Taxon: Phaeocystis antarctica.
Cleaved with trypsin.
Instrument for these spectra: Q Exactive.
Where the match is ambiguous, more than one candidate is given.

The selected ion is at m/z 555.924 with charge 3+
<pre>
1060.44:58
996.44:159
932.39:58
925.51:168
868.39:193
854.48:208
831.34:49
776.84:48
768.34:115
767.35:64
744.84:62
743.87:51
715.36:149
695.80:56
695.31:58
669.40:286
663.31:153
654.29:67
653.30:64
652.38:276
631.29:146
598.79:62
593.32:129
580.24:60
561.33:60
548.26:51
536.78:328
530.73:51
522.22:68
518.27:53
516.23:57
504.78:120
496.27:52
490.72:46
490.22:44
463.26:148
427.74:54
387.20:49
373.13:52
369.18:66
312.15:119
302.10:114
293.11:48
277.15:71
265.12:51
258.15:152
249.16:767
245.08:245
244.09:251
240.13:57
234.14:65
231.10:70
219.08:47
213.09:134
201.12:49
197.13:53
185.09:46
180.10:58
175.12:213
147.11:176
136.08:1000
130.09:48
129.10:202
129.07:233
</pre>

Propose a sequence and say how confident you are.
LYETVQTNHEEM(ox)R, probability 0.99

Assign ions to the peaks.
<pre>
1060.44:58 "y8"
996.44:159 "y8-CH4SO"
932.39:58 "y7"
925.51:168 "?"
868.39:193 "y7-CH4SO"
854.48:208 "?"
831.34:49 "y6"
776.84:48 "y12^2+"
768.34:115 "?"
767.35:64 "y6-CH4SO"
744.84:62 "y12-CH4SO^2+"
743.87:51 "?"
715.36:149 "?"
695.80:56 "?"
695.31:58 "y11^2+"
669.40:286 "?"
663.31:153 "y11-CH4SO^2+"
654.29:67 "?"
653.30:64 "y5-CH4SO"
652.38:276 "?"
631.29:146 "?"
598.79:62 "?"
593.32:129 "?"
580.24:60 "y4"
561.33:60 "?"
548.26:51 "?"
536.78:328 "?"
530.73:51 "y8^2+"
522.22:68 "y8-NH3^2+"
518.27:53 "?"
516.23:57 "?"
504.78:120 "?"
496.27:52 "?"
490.72:46 "?"
490.22:44 "?"
463.26:148 "?"
427.74:54 "?"
387.20:49 "y3-CH4SO"
373.13:52 "?"
369.18:66 "?"
312.15:119 "?"
302.10:114 "?"
293.11:48 "?"
277.15:71 "b2"
265.12:51 "?"
258.15:152 "y2-CH4SO"
249.16:767 "a2"
245.08:245 "?"
244.09:251 "?"
240.13:57 "?"
234.14:65 "?"
231.10:70 "?"
219.08:47 "?"
213.09:134 "?"
201.12:49 "?"
197.13:53 "?"
185.09:46 "?"
180.10:58 "?"
175.12:213 "y1"
147.11:176 "?"
136.08:1000 "imm. Y"
130.09:48 "?"
129.10:202 "?"
129.07:233 "?"
</pre>

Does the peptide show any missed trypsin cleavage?
None were missed.

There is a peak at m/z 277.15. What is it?
The ion at m/z 277.15 is b2, corresponding to the first 2 residues (LY), charge 1+.

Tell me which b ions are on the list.
b2.

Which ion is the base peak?
Peak m/z 136.08 -> imm. Y: the immonium ion of tyrosine.